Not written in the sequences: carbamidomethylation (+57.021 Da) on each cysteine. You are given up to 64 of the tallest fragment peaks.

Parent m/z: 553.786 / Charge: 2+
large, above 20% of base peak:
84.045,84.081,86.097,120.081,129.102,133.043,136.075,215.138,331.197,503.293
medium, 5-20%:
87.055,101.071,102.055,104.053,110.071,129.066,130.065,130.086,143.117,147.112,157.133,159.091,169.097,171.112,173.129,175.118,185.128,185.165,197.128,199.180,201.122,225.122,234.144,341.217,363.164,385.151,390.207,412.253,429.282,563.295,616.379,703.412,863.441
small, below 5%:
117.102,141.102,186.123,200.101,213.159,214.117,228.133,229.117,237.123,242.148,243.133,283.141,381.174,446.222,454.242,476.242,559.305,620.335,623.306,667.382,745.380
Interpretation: ELCSLLTNR selected as M+1 - 0.90; alternatively VNCLLCLSK - 0.05
Another sequence also explains some of the peaks.
PTMs: only the fixed ones | Matched intensity: 38% | Backbone bonds with an ion: 6 of 8 | Neutral mass: 1105.557 Da (M+1 peak) | Order not shown by the fragments: E1-L2, T7-N8
Fragment assignments (first sequence): 86.097: L/I immonium | 133.043: C(cam) immonium | 503.293: y4 | 215.138: a2 | 84.045: E-H2O immonium | 703.412: y6 | 390.207: y3 | 863.441: y7 | 102.055: a1 | 175.118: y1 | 616.379: y5 | 385.151: b3-H2O | 225.122: b2-H2O | 87.055: N immonium | 243.133: b2

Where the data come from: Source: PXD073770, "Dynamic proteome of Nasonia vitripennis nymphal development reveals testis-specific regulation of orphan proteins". The specimen is from Nasonia vitripennis. Peptides were generated by digestion with trypsin. Analysis was carried out on Q Exactive HF.